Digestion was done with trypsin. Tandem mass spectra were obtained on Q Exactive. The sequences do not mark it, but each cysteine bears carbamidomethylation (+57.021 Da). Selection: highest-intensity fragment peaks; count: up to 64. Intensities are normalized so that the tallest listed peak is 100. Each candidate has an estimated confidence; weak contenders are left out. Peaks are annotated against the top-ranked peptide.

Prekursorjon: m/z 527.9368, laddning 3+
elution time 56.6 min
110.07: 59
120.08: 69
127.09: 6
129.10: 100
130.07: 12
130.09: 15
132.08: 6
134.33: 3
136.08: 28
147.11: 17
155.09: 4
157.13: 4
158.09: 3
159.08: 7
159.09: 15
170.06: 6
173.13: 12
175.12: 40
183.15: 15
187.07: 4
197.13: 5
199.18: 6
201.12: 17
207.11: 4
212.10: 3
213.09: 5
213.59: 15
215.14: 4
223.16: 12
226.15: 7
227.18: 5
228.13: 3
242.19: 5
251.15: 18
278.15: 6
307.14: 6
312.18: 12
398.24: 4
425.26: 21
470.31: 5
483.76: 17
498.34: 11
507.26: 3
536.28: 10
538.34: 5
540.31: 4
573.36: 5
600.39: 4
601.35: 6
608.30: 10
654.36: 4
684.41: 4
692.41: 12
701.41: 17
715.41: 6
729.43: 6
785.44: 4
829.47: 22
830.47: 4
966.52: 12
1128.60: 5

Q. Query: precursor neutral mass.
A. Computed: 1580.789 Da. Method: (m/z − 1.00728) × 3.

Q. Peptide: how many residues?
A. Number of residues: 12.

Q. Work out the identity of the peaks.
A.
175.12	y(1)
312.18	y(2)
425.26	y(3)
538.34	y(4)
701.41	y(5)
829.47	y(6)
966.52	y(7)
483.76	y(7)++
540.31	y(8)++
398.24	y(9)+++
654.36	y(10)++
158.09	y(1)-NH3
110.07	Imm-H
136.08	Imm-Y

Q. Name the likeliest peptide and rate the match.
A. NCDLLHQYLLHR
Certainty: 0.99